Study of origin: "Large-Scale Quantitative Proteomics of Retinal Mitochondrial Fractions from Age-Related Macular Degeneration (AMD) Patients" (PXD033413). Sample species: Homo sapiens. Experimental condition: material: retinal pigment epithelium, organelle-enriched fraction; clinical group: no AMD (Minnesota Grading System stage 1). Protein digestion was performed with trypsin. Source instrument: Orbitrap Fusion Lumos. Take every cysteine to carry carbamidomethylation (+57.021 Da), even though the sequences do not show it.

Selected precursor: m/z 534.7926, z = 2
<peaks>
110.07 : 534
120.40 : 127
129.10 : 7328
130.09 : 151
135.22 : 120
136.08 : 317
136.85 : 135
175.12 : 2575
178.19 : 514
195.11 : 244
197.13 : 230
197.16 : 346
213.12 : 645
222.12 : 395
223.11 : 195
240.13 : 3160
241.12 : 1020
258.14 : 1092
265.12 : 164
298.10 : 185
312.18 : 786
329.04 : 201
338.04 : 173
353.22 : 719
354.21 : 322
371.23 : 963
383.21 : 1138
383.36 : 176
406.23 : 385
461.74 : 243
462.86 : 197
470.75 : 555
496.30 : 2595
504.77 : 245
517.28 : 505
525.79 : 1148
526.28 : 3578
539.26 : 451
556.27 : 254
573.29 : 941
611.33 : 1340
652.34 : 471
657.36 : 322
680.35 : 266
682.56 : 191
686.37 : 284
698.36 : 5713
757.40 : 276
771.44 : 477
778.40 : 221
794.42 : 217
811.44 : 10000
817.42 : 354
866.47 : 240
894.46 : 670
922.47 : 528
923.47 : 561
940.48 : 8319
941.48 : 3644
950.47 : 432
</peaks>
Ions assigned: {"y1": 175.12, "y2": 312.18, "y3": 383.21, "y4": 496.30, "y5": 611.33, "y6": 698.36, "y7": 811.44, "y7(2+)": 406.23, "y8": 940.48, "y8(2+)": 470.75, "b2": 258.14, "b3": 371.23, "b5": 573.29, "b6": 686.37, "b8": 894.46, "y6-H2O": 680.35, "y7-NH3": 794.42, "y8-H2O": 922.47, "y8-H2O(2+)": 461.74, "b2-H2O": 240.13, "b2-NH3": 241.12, "b3-H2O": 353.22, "b5-NH3": 556.27, "a8": 866.47, "parent-H2O(2+)": 525.79, "parent-NH3(2+)": 526.28, "Imm-H": 110.07, "y8-H2O isotope": 923.47}
First choice: KELSDIAHR
ID confidence: confident
PTMs: none
Molecular formula: C45H77N15O15
Monoisotopic mass: 1067.5724 Da
Error: -1.6 ppm
Matched intensity: 72%
Cleavages seen: 8 of 8
Protein: Fructose-bisphosphate aldolase A (ALDOA, P04075)
Position in protein: 14-22
Protein's organism: Homo sapiens
Neutral mass: 1067.571 Da
Order not shown by the fragments: none